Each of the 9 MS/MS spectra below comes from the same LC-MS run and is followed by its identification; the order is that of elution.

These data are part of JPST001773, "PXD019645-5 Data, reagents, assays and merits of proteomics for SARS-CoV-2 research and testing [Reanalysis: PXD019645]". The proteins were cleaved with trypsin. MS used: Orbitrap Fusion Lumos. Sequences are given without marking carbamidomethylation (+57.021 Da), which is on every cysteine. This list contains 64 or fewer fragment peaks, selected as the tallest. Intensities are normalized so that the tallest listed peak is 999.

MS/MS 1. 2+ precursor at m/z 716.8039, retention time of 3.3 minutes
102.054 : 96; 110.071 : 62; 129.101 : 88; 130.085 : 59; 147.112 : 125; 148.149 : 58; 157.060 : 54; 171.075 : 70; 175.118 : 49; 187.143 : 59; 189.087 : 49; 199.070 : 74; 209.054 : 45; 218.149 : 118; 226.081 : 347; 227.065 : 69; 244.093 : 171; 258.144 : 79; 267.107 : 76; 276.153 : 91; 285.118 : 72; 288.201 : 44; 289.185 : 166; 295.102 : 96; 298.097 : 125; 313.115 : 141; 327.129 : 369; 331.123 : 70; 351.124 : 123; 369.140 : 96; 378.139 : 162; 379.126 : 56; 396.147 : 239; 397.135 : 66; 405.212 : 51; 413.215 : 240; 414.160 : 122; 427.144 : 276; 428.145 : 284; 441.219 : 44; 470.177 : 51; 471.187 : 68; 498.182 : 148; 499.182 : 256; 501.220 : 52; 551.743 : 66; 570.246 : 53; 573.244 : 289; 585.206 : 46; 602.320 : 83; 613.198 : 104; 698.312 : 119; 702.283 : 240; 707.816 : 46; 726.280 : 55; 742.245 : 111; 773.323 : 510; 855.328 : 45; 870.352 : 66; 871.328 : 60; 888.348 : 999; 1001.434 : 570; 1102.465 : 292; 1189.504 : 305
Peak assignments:
mz,ion
102.054,a1
110.071,imm. H
129.101,y1-H2O
130.085,y1-NH3
147.112,y1
171.075,ST-H2O internal
189.087,ST internal
226.081,b2-H2O
227.065,b2-NH3
244.093,b2
258.144,y2-H2O
267.107,HE internal
276.153,y2
298.097,CH internal
313.115,b3-H2O
331.123,b3
413.215,y3
414.160,b4-H2O
501.220,y8++
551.743,y9++
573.244,y4
702.283,y5
773.323,y6
870.352,y7-H2O
871.328,y7-NH3
888.348,y7
1001.434,y8
1102.465,y9
1189.504,y10
Best hit: ENSTLDAECHEK
Confidence: 0.99
Molecular formula: C56H89N17O25S
Precursor mass error: -0.3 ppm
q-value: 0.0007

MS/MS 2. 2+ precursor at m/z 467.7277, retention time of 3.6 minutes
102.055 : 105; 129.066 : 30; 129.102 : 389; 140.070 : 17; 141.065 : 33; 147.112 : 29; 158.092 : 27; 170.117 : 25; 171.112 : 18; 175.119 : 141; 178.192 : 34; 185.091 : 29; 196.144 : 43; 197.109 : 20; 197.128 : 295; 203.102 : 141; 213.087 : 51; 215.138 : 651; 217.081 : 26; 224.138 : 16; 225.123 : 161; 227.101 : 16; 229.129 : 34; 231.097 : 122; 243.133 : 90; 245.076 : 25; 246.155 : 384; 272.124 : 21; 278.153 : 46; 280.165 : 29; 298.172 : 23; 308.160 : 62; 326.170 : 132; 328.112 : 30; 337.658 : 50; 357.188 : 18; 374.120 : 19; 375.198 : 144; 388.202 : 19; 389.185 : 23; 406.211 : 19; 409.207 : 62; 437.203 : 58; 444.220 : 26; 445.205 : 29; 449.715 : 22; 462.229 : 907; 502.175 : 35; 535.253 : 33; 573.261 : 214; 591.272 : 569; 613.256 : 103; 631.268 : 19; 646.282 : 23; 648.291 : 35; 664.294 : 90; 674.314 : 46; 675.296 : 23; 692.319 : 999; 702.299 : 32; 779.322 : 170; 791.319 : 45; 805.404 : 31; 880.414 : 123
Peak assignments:
mz,ion
102.055,a1
158.092,y1-NH3
175.119,y1
203.102,TE-CO internal
213.087,TE-H2O internal
215.138,a2
217.081,ES internal
225.123,b2-H2O
229.129,y2-NH3
231.097,TE internal
243.133,b2
246.155,y2
326.170,b3-H2O
337.658,y6-H2O++
357.188,y3-H2O
375.198,y3
444.220,y4-H2O
445.205,y4-NH3
462.229,y4
573.261,y5-H2O
591.272,y5
674.314,y6-H2O
675.296,y6-NH3
692.319,y6
805.404,y7
Best hit: ELTESEAR
Confidence: 0.99
Molecular formula: C37H63N11O17
Precursor mass error: +0.5 ppm
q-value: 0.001

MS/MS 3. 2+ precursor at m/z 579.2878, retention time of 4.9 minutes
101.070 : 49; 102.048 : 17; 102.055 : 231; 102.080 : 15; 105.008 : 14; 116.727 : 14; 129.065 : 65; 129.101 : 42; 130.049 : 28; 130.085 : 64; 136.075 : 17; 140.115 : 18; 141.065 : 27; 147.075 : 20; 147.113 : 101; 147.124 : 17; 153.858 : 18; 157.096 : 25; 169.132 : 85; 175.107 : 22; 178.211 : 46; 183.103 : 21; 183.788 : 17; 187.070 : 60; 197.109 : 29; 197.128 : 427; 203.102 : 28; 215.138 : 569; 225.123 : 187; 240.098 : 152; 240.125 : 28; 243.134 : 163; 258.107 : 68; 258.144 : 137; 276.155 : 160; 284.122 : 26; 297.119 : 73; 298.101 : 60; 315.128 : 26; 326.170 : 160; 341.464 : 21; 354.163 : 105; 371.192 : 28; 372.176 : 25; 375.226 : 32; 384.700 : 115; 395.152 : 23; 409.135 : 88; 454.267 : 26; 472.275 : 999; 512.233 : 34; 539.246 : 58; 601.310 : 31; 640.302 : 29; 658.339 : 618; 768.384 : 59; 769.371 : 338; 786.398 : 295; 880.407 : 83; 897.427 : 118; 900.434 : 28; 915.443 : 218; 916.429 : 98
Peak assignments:
mz,ion
101.070,imm. Q
102.055,a1
129.101,y1-H2O
130.085,y1-NH3
147.113,y1
169.132,PV-CO internal
187.070,GE internal
197.128,PV internal
215.138,a2
225.123,b2-H2O
240.098,EQ-H2O internal
243.134,b2
258.107,EQ internal
258.144,y2-H2O
276.155,y2
284.122,GEP internal
297.119,EQG-H2O internal
315.128,EQG internal
326.170,EPV internal
354.163,b3-H2O
371.192,LEQ internal
372.176,b3
375.226,y3
384.700,y7-H2O++
454.267,y4-H2O
472.275,y4
539.246,b5-H2O
658.339,y6
768.384,y7-H2O
769.371,y7-NH3
786.398,y7
897.427,y8-H2O
915.443,y8
Best hit: ELEQGEPVEK
Confidence: 0.99
Molecular formula: C49H80N12O20
Precursor mass error: -0.1 ppm
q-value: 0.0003

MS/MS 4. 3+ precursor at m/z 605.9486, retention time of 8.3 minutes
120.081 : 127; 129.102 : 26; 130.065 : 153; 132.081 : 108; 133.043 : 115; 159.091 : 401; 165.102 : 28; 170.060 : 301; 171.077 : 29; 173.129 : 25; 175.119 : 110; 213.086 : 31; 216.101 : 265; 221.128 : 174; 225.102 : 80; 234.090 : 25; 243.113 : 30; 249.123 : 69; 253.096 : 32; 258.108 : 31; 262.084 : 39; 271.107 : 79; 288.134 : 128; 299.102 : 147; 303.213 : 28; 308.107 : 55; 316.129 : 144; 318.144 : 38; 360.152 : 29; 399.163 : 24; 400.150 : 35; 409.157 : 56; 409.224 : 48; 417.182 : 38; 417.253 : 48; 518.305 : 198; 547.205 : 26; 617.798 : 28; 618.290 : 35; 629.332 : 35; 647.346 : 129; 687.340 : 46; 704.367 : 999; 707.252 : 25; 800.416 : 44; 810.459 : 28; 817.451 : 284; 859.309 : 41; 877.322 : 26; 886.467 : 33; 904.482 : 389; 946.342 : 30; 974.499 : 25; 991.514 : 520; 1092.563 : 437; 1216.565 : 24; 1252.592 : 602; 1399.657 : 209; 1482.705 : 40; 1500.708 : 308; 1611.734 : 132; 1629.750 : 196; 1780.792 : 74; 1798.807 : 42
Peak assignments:
mz,ion
120.081,imm. F
133.043,imm. C(cam)
159.091,imm. W
175.119,y1
221.128,TF-CO internal
234.090,CT-CO internal
249.123,TF internal
262.084,CT internal
288.134,a2
303.213,y2
308.107,FC internal
316.129,b2
399.163,b3-H2O
409.157,TFC internal
417.253,y3
518.305,y4
617.798,y11-H2O++
618.290,y11-NH3++
629.332,y5-H2O
647.346,y5
687.340,y6-NH3
704.367,y6
817.451,y7
886.467,y8-H2O
904.482,y8
991.514,y9
1092.563,y10
1252.592,y11
1399.657,y12
1482.705,y13-H2O
1500.708,y13
1611.734,y14-H2O
1629.750,y14
Best hit: WETFCTSSLGETNKR
Confidence: 0.99
Molecular formula: C77H118N22O27S
Precursor mass error: -1.0 ppm
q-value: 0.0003

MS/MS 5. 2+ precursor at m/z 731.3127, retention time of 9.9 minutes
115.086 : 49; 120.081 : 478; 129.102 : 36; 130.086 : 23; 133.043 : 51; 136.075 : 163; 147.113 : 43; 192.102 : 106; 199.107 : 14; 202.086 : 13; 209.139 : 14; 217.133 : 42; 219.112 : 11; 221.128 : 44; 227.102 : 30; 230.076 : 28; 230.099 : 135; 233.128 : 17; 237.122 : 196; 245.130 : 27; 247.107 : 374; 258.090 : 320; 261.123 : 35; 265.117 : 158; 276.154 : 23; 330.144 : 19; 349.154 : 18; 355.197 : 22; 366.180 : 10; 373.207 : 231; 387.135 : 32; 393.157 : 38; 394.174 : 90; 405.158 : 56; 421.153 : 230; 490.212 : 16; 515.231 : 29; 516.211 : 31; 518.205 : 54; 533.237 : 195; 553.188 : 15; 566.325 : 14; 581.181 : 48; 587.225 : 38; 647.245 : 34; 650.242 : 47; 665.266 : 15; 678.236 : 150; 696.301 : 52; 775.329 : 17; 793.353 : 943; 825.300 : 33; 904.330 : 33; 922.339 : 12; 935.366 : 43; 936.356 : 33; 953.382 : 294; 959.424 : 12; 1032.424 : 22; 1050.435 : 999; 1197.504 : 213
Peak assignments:
mz,ion
120.081,imm. F
129.102,y1-H2O
130.086,y1-NH3
133.043,imm. C(cam)
136.075,imm. Y
147.113,y1
199.107,PE-CO internal
217.133,FP-CO internal
227.102,PE internal
233.128,PY-CO internal
237.122,a2
245.130,FP internal
247.107,b2-H2O
258.090,PC internal
261.123,PY internal
265.117,b2
276.154,y2
355.197,y3-H2O
373.207,y3
387.135,CPE internal
394.174,b3-H2O
405.158,FPC internal
421.153,CPY internal
515.231,y4-H2O
516.211,y4-NH3
518.205,PCPY internal
533.237,y4
581.181,CPYC internal
647.245,PYCPE internal
678.236,PCPYC internal
696.301,y5
793.353,y6
935.366,y7-H2O
936.356,y7-NH3
953.382,y7
1032.424,y8-H2O
1050.435,y8
1197.504,y9
Best hit: YTFPCPYCPEK
Confidence: 0.99
Molecular formula: C67H92N14O19S2
Precursor mass error: +0.3 ppm
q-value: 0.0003

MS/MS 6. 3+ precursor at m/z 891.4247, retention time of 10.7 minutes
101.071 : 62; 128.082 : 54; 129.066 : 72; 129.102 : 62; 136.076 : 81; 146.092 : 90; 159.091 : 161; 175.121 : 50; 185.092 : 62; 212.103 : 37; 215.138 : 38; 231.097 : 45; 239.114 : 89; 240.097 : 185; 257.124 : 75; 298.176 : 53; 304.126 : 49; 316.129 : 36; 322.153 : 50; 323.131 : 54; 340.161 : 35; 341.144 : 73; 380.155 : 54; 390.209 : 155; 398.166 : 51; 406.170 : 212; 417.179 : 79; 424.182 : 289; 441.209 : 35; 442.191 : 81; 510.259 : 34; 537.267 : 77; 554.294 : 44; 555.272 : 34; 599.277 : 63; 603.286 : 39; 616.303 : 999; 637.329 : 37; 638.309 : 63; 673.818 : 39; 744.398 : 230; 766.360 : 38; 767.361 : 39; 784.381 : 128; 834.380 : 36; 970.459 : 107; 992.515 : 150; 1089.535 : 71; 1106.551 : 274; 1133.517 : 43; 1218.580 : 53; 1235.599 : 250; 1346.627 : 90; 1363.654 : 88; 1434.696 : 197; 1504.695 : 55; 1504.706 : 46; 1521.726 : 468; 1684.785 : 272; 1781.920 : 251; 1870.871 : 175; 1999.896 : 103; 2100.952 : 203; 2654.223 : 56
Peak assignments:
mz,ion
101.071,a1
136.076,imm. Y
159.091,imm. W
175.121,y1
215.138,TL internal
231.097,TE internal
239.114,b2-H2O
240.097,b2-NH3
257.124,b2
316.129,EW internal
340.161,b3-H2O
341.144,b3-NH3
390.209,y3
417.179,TEW internal
441.209,b4-H2O
442.191,b4-NH3
554.294,b5-H2O
555.272,b5-NH3
599.277,y5-NH3
616.303,y5
673.818,y11-NH3++
744.398,y6
784.381,b7-H2O
834.380,y14-NH3++
970.459,b8-H2O
992.515,y8
1089.535,y9-NH3
1106.551,y9
1133.517,b9-H2O
1218.580,y10-NH3
1235.599,y10
1346.627,y11-NH3
1363.654,y11
1434.696,y12
1504.706,y13-NH3
1521.726,y13
1684.785,y14
1870.871,y15
1999.896,y16
2100.952,y17
Best hit: QQTTLTEWYSAQENTFKPESQR
Confidence: 0.99
Molecular formula: C116H174N32O41
Precursor mass error: +0.3 ppm
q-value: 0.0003

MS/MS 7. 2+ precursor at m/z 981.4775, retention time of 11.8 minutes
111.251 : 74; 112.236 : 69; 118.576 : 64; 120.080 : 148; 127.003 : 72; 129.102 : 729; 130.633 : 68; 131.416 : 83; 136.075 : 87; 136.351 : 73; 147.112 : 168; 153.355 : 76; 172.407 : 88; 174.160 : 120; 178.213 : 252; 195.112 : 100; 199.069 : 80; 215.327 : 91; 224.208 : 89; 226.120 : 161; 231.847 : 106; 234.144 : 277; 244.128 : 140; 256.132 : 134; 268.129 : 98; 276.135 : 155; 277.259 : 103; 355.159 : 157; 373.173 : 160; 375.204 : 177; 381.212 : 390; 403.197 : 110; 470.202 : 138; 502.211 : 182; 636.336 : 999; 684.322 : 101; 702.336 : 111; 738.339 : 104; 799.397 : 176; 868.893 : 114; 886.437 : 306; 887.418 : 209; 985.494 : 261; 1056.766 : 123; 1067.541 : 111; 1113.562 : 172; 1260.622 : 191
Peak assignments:
mz,ion
120.080,imm. F
129.102,y1-H2O
136.075,imm. Y
147.112,y1
226.120,b2-H2O
234.144,y2
244.128,b2
276.135,FQ internal
355.159,b3-H2O
373.173,b3
375.204,VFQ internal
381.212,y3
403.197,PSAF internal
502.211,b4
636.336,y6
684.322,b6-H2O
702.336,b6
799.397,y7
886.437,y8
985.494,y9
1113.562,y10
1260.622,y11
Best hit: DKEETVFQVSYPSAFSK
Confidence: 0.99
Molecular formula: C89H132N20O30
Precursor mass error: -0.7 ppm
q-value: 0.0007

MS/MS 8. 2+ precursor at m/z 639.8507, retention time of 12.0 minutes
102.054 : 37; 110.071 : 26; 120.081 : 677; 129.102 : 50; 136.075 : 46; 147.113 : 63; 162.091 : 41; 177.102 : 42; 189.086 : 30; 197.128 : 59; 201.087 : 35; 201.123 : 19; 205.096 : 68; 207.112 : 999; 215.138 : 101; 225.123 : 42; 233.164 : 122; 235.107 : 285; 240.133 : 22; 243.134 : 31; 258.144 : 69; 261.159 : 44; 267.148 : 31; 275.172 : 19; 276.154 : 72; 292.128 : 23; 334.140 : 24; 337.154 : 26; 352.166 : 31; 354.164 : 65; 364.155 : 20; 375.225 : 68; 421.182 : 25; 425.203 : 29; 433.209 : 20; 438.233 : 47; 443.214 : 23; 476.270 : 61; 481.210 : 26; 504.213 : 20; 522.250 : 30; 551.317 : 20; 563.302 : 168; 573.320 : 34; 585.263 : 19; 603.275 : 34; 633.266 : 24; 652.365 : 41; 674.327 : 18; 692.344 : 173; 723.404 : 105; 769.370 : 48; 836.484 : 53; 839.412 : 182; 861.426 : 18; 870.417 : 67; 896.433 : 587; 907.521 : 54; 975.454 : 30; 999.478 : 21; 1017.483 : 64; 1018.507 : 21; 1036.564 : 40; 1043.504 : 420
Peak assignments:
mz,ion
102.054,a1
129.102,y1-H2O
136.075,imm. Y
147.113,y1
215.138,a2
225.123,b2-H2O
243.134,b2
258.144,y2-NH3
275.172,y2
354.164,b3-H2O
425.203,b4-H2O
438.233,y3
443.214,b4
551.317,y4
652.365,y5
723.404,y6
836.484,y7
907.521,y8
1036.564,y9
Best hit: ELEALATLYQK
Confidence: 0.99
Molecular formula: C58H95N13O19
Precursor mass error: +0.1 ppm
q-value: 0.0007

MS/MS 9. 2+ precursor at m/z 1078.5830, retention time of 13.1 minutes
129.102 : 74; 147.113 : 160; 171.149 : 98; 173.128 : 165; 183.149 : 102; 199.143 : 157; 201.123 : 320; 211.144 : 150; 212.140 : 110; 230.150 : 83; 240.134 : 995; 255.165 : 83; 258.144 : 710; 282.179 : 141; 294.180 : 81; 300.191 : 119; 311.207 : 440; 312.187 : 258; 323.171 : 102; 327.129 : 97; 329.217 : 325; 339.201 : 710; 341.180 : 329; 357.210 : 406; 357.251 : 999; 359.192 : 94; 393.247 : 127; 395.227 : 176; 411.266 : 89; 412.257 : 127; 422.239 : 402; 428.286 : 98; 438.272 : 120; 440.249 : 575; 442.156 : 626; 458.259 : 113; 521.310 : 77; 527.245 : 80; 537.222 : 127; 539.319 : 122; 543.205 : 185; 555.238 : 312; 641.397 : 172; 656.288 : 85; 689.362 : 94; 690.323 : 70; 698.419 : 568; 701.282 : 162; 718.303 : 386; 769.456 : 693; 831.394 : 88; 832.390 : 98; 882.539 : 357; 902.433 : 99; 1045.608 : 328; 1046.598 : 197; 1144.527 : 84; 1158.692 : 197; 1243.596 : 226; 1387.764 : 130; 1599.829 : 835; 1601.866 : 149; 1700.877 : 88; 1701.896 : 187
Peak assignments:
mz,ion
129.102,a2
147.113,y1
171.149,VV-CO internal
173.128,TV-CO internal
183.149,PL-CO internal
199.143,VV internal
201.123,TV internal
211.144,PL internal
230.150,a3
240.134,b3-H2O
258.144,b3
282.179,TVV-H2O internal
300.191,TVV internal
327.129,PDN internal
329.217,a4
339.201,b4-H2O
357.210,b4
357.251,y3
438.272,b5-H2O
442.156,PDND internal
539.319,b6-H2O
555.238,PDNDI internal
641.397,y6
698.419,y7
718.303,PDNDIY internal
769.456,y8
882.539,y9
1045.608,y10
1158.692,y11
1387.764,y13
1599.829,y15
1700.877,b17
Best hit: VGTVVTPDNDIYIAGGQVPLK
Confidence: 0.99
Molecular formula: C97H158N24O31
Precursor mass error: -0.5 ppm
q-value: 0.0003